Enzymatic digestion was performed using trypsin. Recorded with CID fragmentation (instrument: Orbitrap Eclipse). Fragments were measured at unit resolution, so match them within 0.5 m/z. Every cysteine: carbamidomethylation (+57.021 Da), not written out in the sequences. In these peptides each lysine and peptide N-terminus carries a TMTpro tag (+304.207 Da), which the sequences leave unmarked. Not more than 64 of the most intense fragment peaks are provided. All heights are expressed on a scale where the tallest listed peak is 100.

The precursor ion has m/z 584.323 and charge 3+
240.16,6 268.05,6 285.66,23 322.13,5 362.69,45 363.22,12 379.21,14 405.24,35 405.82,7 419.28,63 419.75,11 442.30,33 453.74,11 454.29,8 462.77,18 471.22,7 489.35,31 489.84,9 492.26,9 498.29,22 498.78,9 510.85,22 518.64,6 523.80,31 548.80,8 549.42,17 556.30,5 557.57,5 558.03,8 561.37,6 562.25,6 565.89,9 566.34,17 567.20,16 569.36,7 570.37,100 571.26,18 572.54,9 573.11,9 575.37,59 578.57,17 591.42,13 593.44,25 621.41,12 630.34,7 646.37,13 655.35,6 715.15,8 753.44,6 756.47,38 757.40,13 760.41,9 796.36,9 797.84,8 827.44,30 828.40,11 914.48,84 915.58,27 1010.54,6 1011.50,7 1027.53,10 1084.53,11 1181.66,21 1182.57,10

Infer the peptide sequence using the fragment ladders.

With m/z 584.323 and charge 3+, the precursor has a neutral mass of 1749.947 Da.

y series, C-terminal residue first, counted from water plus a proton (19.018):
y2 322.13: +303.11 = possibly F + R, or M(+15.99) + R
y3 379.21: +57.08 = G
y4 492.26: +113.05 = L/I
y5 593.44: +101.18 = T
y6 756.47: +163.03 = Y
y7 827.44: +70.97 = A
y8 914.48: +87.04 = S
y9 1027.53: +113.05 = L/I
y10 1084.53: +57.00 = G
y11 1181.66: +97.13 = P
From the end of the y ladder to the whole peptide (MH+): 569.29 = possibly H + Q, after taking off the terminal +304.21

b ions in order from the N-terminus, measured from a proton (1.007):
b1 442.30: +441.29 = H with the terminal +304.21
b2 570.37: +128.07 = Q

Sequence with mass gaps: HQPGLSAYTLG[303.11]. Mass does not tell L from I, so L stands for either.

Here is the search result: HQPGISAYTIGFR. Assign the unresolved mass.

FR weighs 303.170, for the gap of 303.11.
Its calculated mass is 1749.949 Da, and the precursor gives 1749.947.

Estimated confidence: 99%
Peak identities: 322.13 is y2; 379.21 is y3; 492.26 is y4; 593.44 is y5; 756.47 is y6; 827.44 is y7; 914.48 is y8; 1027.53 is y9; 1084.53 is y10; 1181.66 is y11; 591.42 is y11^2; 655.35 is y12^2; 442.30 is b1; 570.37 is b2; 285.66 is b2^2; 362.69 is b4^2; 419.28 is b5^2; 462.77 is b6^2; 498.29 is b7^2; 630.34 is b9^2; 575.37 is y5-H2O; 405.24 is y7-H2O^2; 1010.54 is y9-NH3; 646.37 is y12-H2O^2; 453.74 is b6-H2O^2; 489.35 is b7-H2O^2; 621.41 is b9-H2O^2; 578.57 is prec-H2O^3; 571.26 is b2 13C; 757.40 is y6 13C; 828.40 is y7 13C; 915.58 is y8 13C; 1182.57 is y11 13C